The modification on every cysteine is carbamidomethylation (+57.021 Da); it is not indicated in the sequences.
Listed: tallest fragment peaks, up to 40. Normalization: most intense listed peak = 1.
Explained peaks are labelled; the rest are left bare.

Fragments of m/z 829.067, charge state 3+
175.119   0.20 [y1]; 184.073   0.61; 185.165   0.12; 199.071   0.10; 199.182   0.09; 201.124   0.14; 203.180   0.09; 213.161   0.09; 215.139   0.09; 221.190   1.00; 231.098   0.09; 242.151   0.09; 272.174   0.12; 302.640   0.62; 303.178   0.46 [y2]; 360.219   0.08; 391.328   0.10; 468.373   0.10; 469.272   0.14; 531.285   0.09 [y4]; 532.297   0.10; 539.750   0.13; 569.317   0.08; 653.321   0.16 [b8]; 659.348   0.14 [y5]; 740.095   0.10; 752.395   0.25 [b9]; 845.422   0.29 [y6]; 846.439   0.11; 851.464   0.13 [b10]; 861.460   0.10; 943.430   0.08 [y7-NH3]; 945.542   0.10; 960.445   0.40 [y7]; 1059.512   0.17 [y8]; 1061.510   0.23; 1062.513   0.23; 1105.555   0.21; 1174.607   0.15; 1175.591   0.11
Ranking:
#1 APAGGVEAVVTEESEVDWQLDQR, strong, 90%
Observed mass: 2484.179 Da; Residues whose order the peaks leave open: A1-A8, T11-E15, L20-D21

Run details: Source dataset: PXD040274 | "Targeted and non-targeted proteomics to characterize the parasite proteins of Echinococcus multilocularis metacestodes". Taxon: Echinococcus multilocularis. Sample details: material: metacestode vesicle tissue; method: nanoLC C18, Q Exactive, data-dependent label-free. The proteins had been digested by trypsin. The peptide ions were fragmented by HCD.